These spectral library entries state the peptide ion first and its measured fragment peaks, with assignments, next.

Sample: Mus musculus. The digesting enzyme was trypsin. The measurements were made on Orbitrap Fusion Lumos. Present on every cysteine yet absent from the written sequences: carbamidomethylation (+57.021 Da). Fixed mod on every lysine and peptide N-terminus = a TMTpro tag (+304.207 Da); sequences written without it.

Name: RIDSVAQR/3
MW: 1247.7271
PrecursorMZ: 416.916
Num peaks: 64
110.071 16
112.087 17 imm. R-NH3
115.086 14
116.070 14
141.102 5
154.061 8
158.092 21 y1-NH3
159.113 8 SV-CO internal
169.097 5 SV-H2O internal
175.119 83 y1
187.107 7 SV internal
200.103 18 AQ internal
215.126 8
226.118 7
227.102 8
230.170 8
231.161 12 b1^2+
244.181 10
252.098 7
268.140 11
269.124 19
284.125 6
284.154 6
286.151 20 y2-NH3
303.178 10 y2
305.214 17 tag ion
322.151 5
322.241 10
340.161 21
345.215 50 b3^2+
357.188 18 y3-NH3
374.214 39 y3
444.289 32
451.320 17
532.301 15
534.307 17
557.373 8 b2-NH3
560.314 100 y5
562.304 8
617.441 10
619.333 6
621.338 8
648.331 7
672.399 13 b3-NH3
675.341 53 y6
676.388 14
692.412 11
721.408 7
748.463 8 a4
759.432 11 b4-NH3
776.458 29 b4
788.429 79 y7
798.409 10
847.531 25 a5
875.526 14 b5
891.506 6
917.493 6
918.568 13
919.498 8
927.499 15
945.559 26
1001.545 8
1076.590 40
1092.611 100
Reliability: 99%